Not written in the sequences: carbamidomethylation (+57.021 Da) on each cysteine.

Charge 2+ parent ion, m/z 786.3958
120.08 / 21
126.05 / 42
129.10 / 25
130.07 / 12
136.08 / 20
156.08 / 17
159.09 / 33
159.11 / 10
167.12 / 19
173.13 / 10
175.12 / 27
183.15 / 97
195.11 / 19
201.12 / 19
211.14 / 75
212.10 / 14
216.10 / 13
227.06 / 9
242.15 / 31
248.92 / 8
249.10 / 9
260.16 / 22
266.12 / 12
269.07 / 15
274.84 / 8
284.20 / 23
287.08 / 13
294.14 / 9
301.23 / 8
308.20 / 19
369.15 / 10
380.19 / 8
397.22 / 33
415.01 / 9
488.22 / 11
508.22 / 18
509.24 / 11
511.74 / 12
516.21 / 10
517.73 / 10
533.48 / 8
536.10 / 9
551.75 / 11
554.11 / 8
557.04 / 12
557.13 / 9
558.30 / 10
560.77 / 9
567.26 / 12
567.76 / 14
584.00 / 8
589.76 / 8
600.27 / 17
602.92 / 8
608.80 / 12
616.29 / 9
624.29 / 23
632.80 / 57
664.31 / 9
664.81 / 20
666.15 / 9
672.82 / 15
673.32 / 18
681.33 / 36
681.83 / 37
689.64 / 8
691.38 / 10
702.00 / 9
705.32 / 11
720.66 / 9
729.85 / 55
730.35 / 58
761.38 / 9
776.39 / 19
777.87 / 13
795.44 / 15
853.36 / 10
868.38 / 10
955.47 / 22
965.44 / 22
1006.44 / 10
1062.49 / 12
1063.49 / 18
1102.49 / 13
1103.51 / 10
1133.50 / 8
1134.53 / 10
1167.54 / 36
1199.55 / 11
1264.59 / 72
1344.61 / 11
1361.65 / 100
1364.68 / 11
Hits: {"LPPPPDCPTSLHQL": "very strong, 99%"}
PTMs: only the fixed ones | Formula: C70H110N18O21S | Matched intensity: 52% | Bonds covered: 9 of 13 | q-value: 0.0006 | Protein: Ephrin type-B receptor 4 (EPHB4, P54760) | Observed mass: 1570.777 Da | Cleavage: one end was not made by the enzyme | Stretches of unproven order: P5-D6, P8-S10, Q13-L14
Fragment matches:
mz,ion
167.12,internal-PP-CO
173.13,internal-SL-CO
183.15,a2
195.11,internal-PP
201.12,internal-SL
211.14,b2
242.15,y2-H2O
260.16,y2
266.12,internal-HQ
308.20,b3
380.19,y3-NH3
397.22,y3
624.29,y11-NH3++
632.80,y11++
672.82,y12-NH3++
673.32,y12-NH3++ iso1
681.33,y12++
681.83,y12++ iso1
729.85,y13++
730.35,y13++ iso1
795.44,y7
955.47,y8
1062.49,b10
1167.54,y10
1264.59,y11
1344.61,y12-NH3
1361.65,y12

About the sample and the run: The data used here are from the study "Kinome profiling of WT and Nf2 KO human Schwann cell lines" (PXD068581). Organism of origin: Homo sapiens. The sample: strain: hTERT ipn02.3 2lambda Schwann cell line; material: cultured Schwann cells; genotype: NF2 knockout; clone: NF2 knockout clone 3; medium: DMEM with 10% fetal bovine serum; extract: multiplexed kinase inhibitor bead (MIB) enrichment. Digestion was done with trypsin. Acquisition details: instrument Q Exactive HF, fragmentation HCD.